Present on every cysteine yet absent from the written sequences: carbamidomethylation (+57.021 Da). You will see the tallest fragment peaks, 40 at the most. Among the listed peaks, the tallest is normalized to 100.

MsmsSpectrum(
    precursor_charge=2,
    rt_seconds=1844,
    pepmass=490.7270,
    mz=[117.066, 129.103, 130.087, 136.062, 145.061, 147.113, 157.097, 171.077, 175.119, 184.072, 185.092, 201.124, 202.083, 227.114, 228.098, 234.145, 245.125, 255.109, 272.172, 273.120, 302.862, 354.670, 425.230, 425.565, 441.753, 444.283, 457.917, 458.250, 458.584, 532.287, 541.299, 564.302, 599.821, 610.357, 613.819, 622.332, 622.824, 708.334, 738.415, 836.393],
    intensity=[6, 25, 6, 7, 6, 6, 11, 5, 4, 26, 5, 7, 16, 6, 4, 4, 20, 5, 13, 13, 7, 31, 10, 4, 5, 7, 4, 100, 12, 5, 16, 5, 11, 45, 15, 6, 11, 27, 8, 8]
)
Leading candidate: GSGAPS[Phospho]PLSK
Reliability: almost certain
Chemical formula: C38H66N11O17P
Monoisotopic mass: 979.4376 Da
Precursor error: +1.9 ppm
Share of listed intensity explained: 50%
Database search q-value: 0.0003
Source protein: Clathrin coat assembly protein AP180 (SNAP91, O60641)
Position in protein: 295-304
Protein's organism: Homo sapiens
Neutral mass: 979.439 Da
Cleavage: one end was not made by the enzyme
Stretches of unproven order: G1-S2, P5-S6, P7-L8
Interpreted peaks: 117.07 -> a2; 129.10 -> y1-H2O; 130.09 -> y1-NH3; 145.06 -> b2; 147.11 -> y1; 184.07 -> b3-H2O; 201.12 -> int LS; 202.08 -> b3; 234.15 -> y2; 245.13 -> a4; 255.11 -> b4-H2O; 273.12 -> b4; 354.67 -> y6^2; 444.28 -> y4; 610.36 -> y6-H3PO4; 708.33 -> y6; 738.42 -> y8-H3PO4; 836.39 -> y8

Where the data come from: Sample organism: Homo sapiens. The sample: material: brain tissue, entorhinal cortex; clinical group: Alzheimer's disease (Braak stage III-IV); extract: Fe(III)-IMAC phosphopeptide enrichment. Proteolysis was carried out with trypsin. These are HCD spectra acquired on Q Exactive HF.